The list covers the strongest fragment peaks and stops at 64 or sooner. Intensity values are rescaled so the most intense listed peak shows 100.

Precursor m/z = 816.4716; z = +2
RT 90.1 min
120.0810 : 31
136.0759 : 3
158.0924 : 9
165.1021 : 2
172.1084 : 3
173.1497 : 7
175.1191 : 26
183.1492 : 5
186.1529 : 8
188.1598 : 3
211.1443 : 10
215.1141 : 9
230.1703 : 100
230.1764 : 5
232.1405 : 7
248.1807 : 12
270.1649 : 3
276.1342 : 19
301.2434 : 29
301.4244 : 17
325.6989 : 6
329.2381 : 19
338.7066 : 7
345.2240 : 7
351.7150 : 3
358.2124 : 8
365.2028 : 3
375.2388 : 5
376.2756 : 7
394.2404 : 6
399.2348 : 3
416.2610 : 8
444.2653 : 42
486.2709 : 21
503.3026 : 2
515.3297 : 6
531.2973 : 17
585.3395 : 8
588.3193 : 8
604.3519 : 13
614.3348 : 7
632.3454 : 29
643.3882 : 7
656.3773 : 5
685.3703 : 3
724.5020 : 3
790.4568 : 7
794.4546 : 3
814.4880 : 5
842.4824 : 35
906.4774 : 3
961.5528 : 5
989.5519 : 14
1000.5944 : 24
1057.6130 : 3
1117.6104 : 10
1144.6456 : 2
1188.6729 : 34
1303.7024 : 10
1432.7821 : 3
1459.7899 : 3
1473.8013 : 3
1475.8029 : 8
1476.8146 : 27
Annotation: 175.1191 = y1, 232.1405 = y2, 345.2240 = y3, 416.2610 = y4, 515.3297 = y5, 643.3882 = y6, 790.4568 = y7, 1000.5944 = y9, 1188.6729 = y11, 1303.7024 = y12, 329.2381 = b1, 444.2653 = b2, 531.2973 = b3, 632.3454 = b4, 842.4824 = b6, 989.5519 = b7, 1117.6104 = b8, 158.0924 = y1-NH3, 215.1141 = y2-NH3, 399.2348 = y4-NH3, 614.3348 = b4-H2O, 301.2434 = a1, 503.3026 = a3, 604.3519 = a4, 814.4880 = a6, 961.5528 = a7, 183.1492 = internal PL-CO, 211.1443 = internal PL, 276.1342 = internal FQ, 358.2124 = internal PLF, 486.2709 = internal PLFQ, 585.3395 = internal PLFQV, 656.3773 = internal PLFQVA, 120.0810 = immonium F, 230.1703 = whole tag
Candidates, best first: {"(tmt)-VDSTPLFQVALGR": "confident"}
Modified residues: a TMT 6/10/11-plex tag on the N-terminus
Error: +2.5 ppm
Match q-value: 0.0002

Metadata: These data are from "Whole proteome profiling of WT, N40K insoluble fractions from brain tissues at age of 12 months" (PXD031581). Origin (species): Mus musculus. The sample: run type: fraction series; material: hippocampus; time: 12 months of age; extract: RIPA-insoluble fraction (8 M urea, 2% SDS); tmt mix: wild type and N40K transgenic; fraction: 25. For digestion, trypsin was used. Instrument: Q Exactive HF, HCD.